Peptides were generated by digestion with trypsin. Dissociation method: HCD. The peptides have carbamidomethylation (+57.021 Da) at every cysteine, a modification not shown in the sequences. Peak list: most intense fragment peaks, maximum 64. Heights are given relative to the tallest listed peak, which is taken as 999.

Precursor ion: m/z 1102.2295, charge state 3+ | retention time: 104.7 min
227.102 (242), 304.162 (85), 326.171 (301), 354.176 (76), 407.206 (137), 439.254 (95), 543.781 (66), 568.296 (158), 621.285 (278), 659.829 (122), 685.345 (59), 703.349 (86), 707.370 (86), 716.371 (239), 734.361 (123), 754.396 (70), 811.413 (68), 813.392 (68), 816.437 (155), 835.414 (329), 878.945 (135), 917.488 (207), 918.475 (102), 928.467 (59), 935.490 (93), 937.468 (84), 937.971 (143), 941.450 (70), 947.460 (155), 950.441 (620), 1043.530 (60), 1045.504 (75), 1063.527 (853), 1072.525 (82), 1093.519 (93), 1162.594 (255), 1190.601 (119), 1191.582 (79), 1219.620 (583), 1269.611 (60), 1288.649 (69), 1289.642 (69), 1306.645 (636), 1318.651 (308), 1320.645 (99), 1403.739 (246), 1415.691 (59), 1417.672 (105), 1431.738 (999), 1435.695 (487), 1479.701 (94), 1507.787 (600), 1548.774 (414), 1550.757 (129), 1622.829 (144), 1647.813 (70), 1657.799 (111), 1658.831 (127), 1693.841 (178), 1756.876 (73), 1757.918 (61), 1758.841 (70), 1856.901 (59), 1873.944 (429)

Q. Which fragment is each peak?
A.
- y2 +ER, 304.162
- y5 +STE, 621.285
- y6 +L, 734.361
- y7 +T, 835.414
- y8 +D, 950.441
- y9 +L, 1063.527
- y10 +V, 1162.594
- y11 +G, 1219.620
- y12 +S, 1306.645
- y13 +E, 1435.695
- y14 +L, 1548.774
- y17 +PEV, 1873.944
- y17++, 937.468
- b3 +SYR, 407.206
- b6 +PAQ, 703.349
- b7 +L, 816.437
- b8 +T, 917.488
- b10 +WS, 1190.601
- b11 +Q, 1318.651
- b11++, 659.829
- b12 +L, 1431.738
- b12++, 716.371
- b15 +PEV, 1756.876
- b15++, 878.945
- b16++ +L, 935.490
- b18++ +ES, 1043.530
- y9-H2O, 1045.504
- y12-H2O, 1288.649
- y12-NH3, 1289.642
- y13-H2O, 1417.672
- y17-NH3, 1856.901
- y17-H2O++, 928.467
- b6-H2O, 685.345
- b9-NH3++, 543.781
- b12-H2O++, 707.370
- a12, 1403.739
- internal PE, 227.102
- internal PEV, 326.171
- internal LPEV, 439.254
- internal PEVLE, 568.296
- y17++ 13C, 937.971

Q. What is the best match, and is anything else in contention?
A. SYRPAQLTWSQLPEVLESGVLDTLSTEER
How sure: 0.99